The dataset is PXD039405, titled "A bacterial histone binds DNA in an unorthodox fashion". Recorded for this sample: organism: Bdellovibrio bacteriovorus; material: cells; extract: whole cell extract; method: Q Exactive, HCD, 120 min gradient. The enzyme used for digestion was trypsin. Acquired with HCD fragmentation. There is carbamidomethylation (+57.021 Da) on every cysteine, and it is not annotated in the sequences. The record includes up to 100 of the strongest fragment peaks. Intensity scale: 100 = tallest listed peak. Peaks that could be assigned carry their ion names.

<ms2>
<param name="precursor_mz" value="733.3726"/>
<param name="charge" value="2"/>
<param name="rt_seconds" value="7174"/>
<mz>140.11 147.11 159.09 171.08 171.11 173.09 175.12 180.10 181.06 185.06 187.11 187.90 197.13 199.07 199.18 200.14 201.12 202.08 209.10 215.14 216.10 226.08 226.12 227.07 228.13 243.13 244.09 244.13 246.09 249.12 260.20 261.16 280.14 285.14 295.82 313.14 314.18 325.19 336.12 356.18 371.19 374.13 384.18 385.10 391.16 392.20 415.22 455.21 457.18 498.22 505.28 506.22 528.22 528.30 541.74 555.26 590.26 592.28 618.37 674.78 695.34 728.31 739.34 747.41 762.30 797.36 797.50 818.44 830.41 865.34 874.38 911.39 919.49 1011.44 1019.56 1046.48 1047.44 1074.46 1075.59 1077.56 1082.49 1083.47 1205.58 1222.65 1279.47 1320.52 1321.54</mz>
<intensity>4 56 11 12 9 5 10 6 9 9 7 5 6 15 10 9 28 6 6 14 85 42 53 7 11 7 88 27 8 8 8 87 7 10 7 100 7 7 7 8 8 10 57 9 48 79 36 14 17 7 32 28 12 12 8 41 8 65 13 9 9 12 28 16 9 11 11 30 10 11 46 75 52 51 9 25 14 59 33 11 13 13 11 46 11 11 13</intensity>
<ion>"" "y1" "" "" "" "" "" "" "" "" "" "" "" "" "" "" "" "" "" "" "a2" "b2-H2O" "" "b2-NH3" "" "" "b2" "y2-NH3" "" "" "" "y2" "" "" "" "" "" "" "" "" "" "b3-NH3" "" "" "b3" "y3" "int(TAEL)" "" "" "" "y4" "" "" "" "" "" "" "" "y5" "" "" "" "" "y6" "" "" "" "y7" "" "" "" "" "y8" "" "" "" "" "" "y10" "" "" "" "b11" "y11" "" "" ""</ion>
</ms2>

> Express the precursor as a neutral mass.
1464.731 Da, calculated as (m/z − 1.00728) × 2.

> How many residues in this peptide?
13 residues in total.

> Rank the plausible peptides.
NEFGVTAELIMNK
Probability correct: 0.99
Next best: none found

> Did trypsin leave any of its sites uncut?
No missed cleavages.